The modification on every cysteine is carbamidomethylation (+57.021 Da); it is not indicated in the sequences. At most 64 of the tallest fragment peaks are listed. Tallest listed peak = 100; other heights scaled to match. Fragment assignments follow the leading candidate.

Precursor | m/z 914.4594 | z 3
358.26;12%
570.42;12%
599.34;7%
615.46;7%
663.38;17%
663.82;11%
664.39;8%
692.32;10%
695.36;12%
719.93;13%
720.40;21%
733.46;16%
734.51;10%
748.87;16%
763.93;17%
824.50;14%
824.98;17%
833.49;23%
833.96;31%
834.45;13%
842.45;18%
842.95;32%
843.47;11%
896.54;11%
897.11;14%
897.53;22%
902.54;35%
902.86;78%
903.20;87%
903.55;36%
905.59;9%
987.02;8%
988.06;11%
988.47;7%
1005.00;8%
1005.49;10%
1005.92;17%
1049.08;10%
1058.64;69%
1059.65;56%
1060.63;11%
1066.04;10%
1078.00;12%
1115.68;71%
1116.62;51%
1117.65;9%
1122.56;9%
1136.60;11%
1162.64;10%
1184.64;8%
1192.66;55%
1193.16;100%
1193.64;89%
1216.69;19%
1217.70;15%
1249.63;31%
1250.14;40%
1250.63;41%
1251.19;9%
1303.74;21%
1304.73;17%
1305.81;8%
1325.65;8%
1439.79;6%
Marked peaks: y3 +NPK at 358.26, y5 +VL at 570.42, y6 +Y at 733.46, y9 +PDL at 1058.64, y10 +G at 1115.68, y11 +T at 1216.69, y12 +S at 1303.74, b10 at 1162.64, b11 +Y at 1325.65, b11++ at 663.38, b12++ +I at 719.93, b15++ +STG at 842.45, b18++ +PDL at 1005.00, b21++ +YVL at 1192.66, b22++ +N at 1249.63, b15-H2O++ or y21-H2O+++ at 833.49, y9 isotope at 1059.65, y10 isotope at 1116.62, y11 isotope at 1217.70, y12 isotope at 1304.73
Candidates: {"GAPTYYQHMLYISTGPDLYVLNPK": "90%"}
Mods: none
Elemental formula: C128H189N29O36S
Error: -0.3 ppm
Bonds covered: 10 of 23
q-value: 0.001
Order not shown by the fragments: G1-L10, P16-L18, V20-L21, P23-K24

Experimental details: Species of origin: Acidithiobacillus caldus. Part of a biomining project studying planktonic and mineral-attached (biofilm) cells of acidophilic bacteria during chalcopyrite bioleaching, alone or in combinations and inoculation orders. This dataset holds proteomes of planktonic Acidithiobacillus caldus cells. The proteins underwent trypsin digestion. Mass spectrometer: LTQ Orbitrap Elite. Expect fragment mass errors of up to 0.5 m/z.